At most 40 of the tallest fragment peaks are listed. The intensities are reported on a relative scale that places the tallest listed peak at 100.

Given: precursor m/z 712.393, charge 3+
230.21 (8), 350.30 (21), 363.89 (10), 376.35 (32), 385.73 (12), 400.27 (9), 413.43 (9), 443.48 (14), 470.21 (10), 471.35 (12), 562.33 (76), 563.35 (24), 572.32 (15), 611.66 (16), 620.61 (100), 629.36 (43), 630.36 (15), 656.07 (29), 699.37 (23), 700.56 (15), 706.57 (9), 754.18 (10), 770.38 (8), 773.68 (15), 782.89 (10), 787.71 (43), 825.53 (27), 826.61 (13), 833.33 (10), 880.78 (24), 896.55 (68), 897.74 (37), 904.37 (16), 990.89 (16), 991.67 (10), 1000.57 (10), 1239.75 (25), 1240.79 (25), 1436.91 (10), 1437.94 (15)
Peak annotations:
350.30: y3²⁺
363.89: b6²⁺
376.35: y1
385.73: y4²⁺
400.27: b2
413.43: b7²⁺
443.48: y5²⁺
471.35: b3
562.33: y2
563.35: y2 isotope
572.32: b4
620.61: y9²⁺
629.36: b5
630.36: b5 isotope
656.07: y10²⁺
699.37: y3
706.57: precursor-H2O³⁺
754.18: y12²⁺
770.38: y4
782.89: y13²⁺
787.71: b15²⁺
825.53: b7
826.61: b7 isotope
833.33: y14²⁺
880.78: b16²⁺
896.55: b8
897.74: b8 isotope
904.37: y16²⁺
1000.57: y6
1239.75: y9
Candidate: (tmt)-VAATGPVAPAADDAHWK(tmt)
Estimated confidence: 99%
PTMs: a TMT 6/10/11-plex tag on the N-terminus and a TMT 6/10/11-plex tag on K17 | Explained intensity: 84% | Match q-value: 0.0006 | Species: Paratrimastix pyriformis | Neutral mass: 2134.157 Da | Residues whose order the peaks leave open: P9-A11

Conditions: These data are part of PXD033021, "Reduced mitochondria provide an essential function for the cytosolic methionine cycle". This one is from Paratrimastix pyriformis. Enzyme used for proteolysis: trypsin. Instrument: Orbitrap Fusion, CID. Low-resolution MS/MS; allow 0.5 m/z on fragment masses.